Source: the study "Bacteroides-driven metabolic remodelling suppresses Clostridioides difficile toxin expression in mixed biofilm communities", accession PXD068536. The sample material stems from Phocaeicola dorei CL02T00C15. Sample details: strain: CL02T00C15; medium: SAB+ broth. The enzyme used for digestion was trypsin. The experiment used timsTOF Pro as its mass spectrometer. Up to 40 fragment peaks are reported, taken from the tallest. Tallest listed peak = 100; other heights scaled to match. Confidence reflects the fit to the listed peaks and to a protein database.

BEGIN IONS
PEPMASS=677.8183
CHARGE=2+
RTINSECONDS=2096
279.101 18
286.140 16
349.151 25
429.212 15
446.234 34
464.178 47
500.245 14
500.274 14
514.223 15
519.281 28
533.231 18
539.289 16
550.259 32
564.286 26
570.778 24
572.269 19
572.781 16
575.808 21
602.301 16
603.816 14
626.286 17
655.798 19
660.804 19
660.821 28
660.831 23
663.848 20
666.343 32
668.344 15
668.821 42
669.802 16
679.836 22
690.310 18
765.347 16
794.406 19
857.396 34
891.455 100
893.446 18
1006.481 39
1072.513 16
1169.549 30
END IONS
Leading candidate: NAYDPQFTVDGK (confidence 99%)
Formula: C60H87N15O21
Cleavages seen: 6 of 11
Protein match: Isoleucine--tRNA ligase (ileS, A0A5C6KZD2)
Location: 433-444
Peak identities: 891.455 (y8), 464.178 (b4), 668.821 (precursor-H2O 2+), 1006.481 (y9), 446.234 (y8 2+), 666.343 (y6), 1169.549 (y10), 519.281 (y5), 349.151 (b3), 794.406 (y7)